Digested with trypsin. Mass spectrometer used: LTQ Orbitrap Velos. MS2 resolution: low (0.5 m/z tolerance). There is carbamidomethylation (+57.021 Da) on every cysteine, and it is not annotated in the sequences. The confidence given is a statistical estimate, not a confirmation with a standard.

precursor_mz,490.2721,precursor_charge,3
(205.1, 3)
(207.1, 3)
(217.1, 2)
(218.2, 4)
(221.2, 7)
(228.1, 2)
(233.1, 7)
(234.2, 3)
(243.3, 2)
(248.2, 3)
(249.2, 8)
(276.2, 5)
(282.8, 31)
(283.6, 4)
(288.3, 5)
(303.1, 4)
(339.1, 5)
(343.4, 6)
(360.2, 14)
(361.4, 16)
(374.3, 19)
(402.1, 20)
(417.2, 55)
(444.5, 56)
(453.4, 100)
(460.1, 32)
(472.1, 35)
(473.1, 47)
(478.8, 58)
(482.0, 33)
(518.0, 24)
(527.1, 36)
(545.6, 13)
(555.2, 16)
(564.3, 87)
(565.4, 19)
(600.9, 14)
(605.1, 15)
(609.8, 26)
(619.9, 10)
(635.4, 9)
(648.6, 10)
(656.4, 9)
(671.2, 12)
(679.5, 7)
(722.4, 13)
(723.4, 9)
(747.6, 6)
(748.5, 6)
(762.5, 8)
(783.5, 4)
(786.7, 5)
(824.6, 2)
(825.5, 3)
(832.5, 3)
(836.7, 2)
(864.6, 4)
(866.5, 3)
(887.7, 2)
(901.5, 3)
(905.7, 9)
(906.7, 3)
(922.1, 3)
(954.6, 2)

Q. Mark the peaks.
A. 276.2 [b3-H2O] | 282.8 [y5++] | 303.1 [y2] | 360.2 [y3] | 374.3 [b7++] | 417.2 [y4] | 444.5 [b9-H2O++] | 453.4 [b9++] | 482.0 [y9++] | 518.0 [b10-H2O++] | 527.1 [b10++] | 555.2 [b11++] | 564.3 [y5] | 565.4 [y5 M+1] | 635.4 [y6] | 722.4 [y7] | 747.6 [b7] | 905.7 [b9] | 906.7 [b9 M+1]

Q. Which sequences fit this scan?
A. VGHVLLQSAFGGQR (0.99)

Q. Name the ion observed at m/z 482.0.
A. It is y9++ at m/z 482.0: the last 9 residues (LQSAFGGQR), charge 2+.

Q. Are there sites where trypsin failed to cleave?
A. Count: 0.

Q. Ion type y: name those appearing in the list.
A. y2, y3, y4, y5, y6, y7 and y9.

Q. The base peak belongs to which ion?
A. m/z 453.4 represents b9++, namely the first 9 residues (VGHVLLQSA), charge 2+.